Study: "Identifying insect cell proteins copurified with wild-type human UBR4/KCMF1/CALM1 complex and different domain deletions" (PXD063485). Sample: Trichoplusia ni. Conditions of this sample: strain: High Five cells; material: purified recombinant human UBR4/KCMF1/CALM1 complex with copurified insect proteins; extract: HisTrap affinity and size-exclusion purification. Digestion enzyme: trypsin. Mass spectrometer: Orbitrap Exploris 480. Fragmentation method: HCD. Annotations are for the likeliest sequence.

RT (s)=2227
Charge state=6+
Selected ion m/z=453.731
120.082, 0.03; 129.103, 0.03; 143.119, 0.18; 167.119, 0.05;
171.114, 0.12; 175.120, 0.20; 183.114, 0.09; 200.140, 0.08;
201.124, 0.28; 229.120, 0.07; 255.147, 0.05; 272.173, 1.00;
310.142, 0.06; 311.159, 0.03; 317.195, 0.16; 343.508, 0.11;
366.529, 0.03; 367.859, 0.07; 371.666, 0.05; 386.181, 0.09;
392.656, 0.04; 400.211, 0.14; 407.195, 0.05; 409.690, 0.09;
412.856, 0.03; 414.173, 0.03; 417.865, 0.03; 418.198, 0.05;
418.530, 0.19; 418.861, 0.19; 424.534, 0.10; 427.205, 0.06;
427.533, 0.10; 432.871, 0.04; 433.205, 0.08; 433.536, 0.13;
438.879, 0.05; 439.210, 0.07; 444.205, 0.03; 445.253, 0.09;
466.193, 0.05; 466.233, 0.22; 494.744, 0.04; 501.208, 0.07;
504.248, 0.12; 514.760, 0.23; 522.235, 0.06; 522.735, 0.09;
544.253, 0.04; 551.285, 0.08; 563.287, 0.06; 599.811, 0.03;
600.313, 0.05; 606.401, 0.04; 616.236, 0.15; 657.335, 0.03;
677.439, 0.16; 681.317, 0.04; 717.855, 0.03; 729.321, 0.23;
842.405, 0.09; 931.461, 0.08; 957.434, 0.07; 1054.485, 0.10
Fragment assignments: a2 (143.12), b2 (171.11), y1 (175.12), y2-NH3 (255.15), y2 (272.17), internal PPD (310.14), b10^3+ (367.86), internal DNR (386.18), b11^3+ (400.21), internal PPPD (407.20), y7^2+ (444.21), b9^2+ (494.74), internal DDNR (501.21), internal PPPPD (504.25), internal PPHPD (544.25), b10^2+ (551.29), b11^2+ (599.81), b11^2+ isotope (600.31), internal PPHPDH (681.32)
Hits:
* VAPPHPDHHLPPPPDILDDNRDPR [probable, 90%]
Modified residues: none; Chemical formula: C120H181N37O36; Monoisotopic mass: 2716.3470 Da; Bonds covered: 7 of 23; Observed mass: 2716.342 Da; Stretches of unproven order: V1-A2, P3-H9, P12-L17, D18-D22